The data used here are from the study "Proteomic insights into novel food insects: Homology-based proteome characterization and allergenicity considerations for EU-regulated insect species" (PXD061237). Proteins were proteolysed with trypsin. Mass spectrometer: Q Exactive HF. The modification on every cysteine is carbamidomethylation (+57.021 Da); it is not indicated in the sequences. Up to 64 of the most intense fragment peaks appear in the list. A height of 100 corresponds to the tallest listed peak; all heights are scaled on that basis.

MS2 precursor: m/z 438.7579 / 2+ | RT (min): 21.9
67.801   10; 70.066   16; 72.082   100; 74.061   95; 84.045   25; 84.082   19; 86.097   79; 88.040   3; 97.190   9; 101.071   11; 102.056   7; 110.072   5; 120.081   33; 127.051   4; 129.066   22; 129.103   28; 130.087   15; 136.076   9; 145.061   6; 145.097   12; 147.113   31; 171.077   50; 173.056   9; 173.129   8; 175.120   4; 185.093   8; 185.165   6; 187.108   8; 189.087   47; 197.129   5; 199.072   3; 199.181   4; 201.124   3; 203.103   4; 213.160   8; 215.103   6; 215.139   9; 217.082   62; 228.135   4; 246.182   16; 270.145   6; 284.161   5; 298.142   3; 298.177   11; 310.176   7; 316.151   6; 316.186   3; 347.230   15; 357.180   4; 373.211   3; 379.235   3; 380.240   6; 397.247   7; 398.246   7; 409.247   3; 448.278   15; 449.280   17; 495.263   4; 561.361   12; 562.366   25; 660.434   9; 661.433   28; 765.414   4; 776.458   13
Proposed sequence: TDVLTTVK [confident]
Formula: C38H69N9O14
Precursor mass error: +5.5 ppm
Share of listed intensity explained: 63%
Bonds covered: 6 of 7
Residues whose order the peaks leave open: T1-D2
Fragment annotation:
67.801   10 "n/a"; 70.066   16 "n/a"; 72.082   100 "Imm-V"; 74.061   95 "a(1)"; 84.045   25 "n/a"; 84.082   19 "Imm-K-NH3"; 86.097   79 "Imm-L/I"; 88.040   3 "Imm-D"; 97.190   9 "n/a"; 101.071   11 "n/a"; 102.056   7 "n/a"; 110.072   5 "n/a"; 120.081   33 "n/a"; 127.051   4 "n/a"; 129.066   22 "n/a"; 129.103   28 "y(1)-H2O"; 130.087   15 "y(1)-NH3"; 136.076   9 "n/a"; 145.061   6 "n/a"; 145.097   12 "n/a"; 147.113   31 "y(1)"; 171.077   50 "n/a"; 173.056   9 "n/a"; 173.129   8 "int(TV-CO)"; 175.120   4 "n/a"; 185.093   8 "int(TT-H2O)"; 185.165   6 "int(VL-CO)"; 187.108   8 "int(DV-CO)"; 189.087   47 "a(2)"; 197.129   5 "int(LT-H2O)"; 199.072   3 "b(2)-H2O"; 199.181   4 "n/a"; 201.124   3 "int(TV)"; 203.103   4 "int(TT)"; 213.160   8 "int(VL)"; 215.103   6 "int(DV)"; 215.139   9 "int(LT)"; 217.082   62 "b(2)"; 228.135   4 "n/a"; 246.182   16 "y(2)"; 270.145   6 "n/a"; 284.161   5 "n/a"; 298.142   3 "b(3)-H2O"; 298.177   11 "int(LTT-H2O)"; 310.176   7 "n/a"; 316.151   6 "b(3)"; 316.186   3 "int(LTT)"; 347.230   15 "y(3)"; 357.180   4 "n/a"; 373.211   3 "n/a"; 379.235   3 "n/a"; 380.240   6 "n/a"; 397.247   7 "n/a"; 398.246   7 "n/a"; 409.247   3 "n/a"; 448.278   15 "y(4)"; 449.280   17 "n/a"; 495.263   4 "n/a"; 561.361   12 "y(5)"; 562.366   25 "n/a"; 660.434   9 "y(6)"; 661.433   28 "n/a"; 765.414   4 "n/a"; 776.458   13 "n/a"